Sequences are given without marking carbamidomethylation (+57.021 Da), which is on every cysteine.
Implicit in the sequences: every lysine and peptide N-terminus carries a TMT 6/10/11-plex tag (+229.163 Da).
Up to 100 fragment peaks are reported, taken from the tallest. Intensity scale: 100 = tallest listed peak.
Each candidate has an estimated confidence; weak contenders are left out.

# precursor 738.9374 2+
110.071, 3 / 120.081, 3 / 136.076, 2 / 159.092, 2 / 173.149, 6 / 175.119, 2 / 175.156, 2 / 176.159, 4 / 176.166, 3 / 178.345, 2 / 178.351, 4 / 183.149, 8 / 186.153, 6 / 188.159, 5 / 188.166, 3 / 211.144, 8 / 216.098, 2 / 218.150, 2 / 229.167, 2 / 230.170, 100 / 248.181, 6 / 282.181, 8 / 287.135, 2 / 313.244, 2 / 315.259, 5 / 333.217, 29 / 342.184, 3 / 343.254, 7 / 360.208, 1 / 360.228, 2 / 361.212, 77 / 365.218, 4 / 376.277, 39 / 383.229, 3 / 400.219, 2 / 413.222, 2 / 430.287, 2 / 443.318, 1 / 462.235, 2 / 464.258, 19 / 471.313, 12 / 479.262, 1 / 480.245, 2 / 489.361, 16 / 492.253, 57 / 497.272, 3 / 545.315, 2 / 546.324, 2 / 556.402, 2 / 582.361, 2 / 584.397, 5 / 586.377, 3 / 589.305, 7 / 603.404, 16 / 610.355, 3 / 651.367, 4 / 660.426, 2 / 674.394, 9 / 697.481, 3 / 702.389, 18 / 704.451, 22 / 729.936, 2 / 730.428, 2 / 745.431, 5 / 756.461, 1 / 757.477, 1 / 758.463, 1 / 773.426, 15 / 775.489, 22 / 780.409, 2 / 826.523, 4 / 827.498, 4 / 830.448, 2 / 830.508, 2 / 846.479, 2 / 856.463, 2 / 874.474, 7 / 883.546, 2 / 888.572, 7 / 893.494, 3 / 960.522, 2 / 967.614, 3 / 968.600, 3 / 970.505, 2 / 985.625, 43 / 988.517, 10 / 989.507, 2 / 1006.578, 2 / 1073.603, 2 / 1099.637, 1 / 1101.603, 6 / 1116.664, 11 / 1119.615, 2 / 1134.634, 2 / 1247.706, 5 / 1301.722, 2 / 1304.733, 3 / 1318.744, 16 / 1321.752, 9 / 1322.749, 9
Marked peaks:
y1 +K: 376.277
y2 +L: 489.361
y3 +N: 603.404
y4 +T: 704.451
y5 +A: 775.489
y6 +L: 888.572
y7 +P: 985.625
y8 +M: 1116.664
b1 +M: 361.212
b2 +M: 492.253
b3 +P: 589.305
b4 +L: 702.389
b5 +A: 773.426
b6 +T: 874.474
b7 +N: 988.517
b8 +L: 1101.603
y3-NH3: 586.377
y5-H2O: 757.477
y5-NH3: 758.463
y7-H2O: 967.614
y7-NH3: 968.600
y8-NH3: 1099.637
b6-H2O: 856.463
b7-H2O: 970.505
a1: 333.217
a2: 464.258
a4: 674.394
a5: 745.431
a6: 846.479
a7: 960.522
a8: 1073.603
precursor-H2O 2+: 729.936
precursor-NH3 2+: 730.428
internal PL-CO: 183.149
internal PL: 211.144
internal TN: 216.098
internal PLA: 282.181
internal ATN: 287.135
internal MPL: 342.184
internal PLAT: 383.229
internal LATN: 400.219
internal MPLA: 413.222
internal PLATN: 497.272
internal PLATNL: 610.355
whole tag: 230.170
Sequences that fit: {"MMPLATNLK": "99%"}
Modified residues: only the fixed ones; Elemental formula: C60[13C]8H119N13[15N]2O16S2; Calculated monoisotopic mass: 1475.8610 Da; Error: -0.5 ppm; Explained intensity: 76%; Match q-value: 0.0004; Source protein: Apolipoprotein A-IV (Apoa4, P06728); Residues: 179-187; Precursor neutral mass: 1475.860 Da; Cleavage: one end was not made by the enzyme

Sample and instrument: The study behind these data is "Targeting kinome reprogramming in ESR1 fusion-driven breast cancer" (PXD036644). The study's record names Homo sapiens and Mus musculus. The sample: material: patient-derived xenograft tumor; clinical group: ER-positive breast cancer; fraction: 04. The digestion used trypsin. The spectra come from LTQ Orbitrap, and fragmentation was by HCD.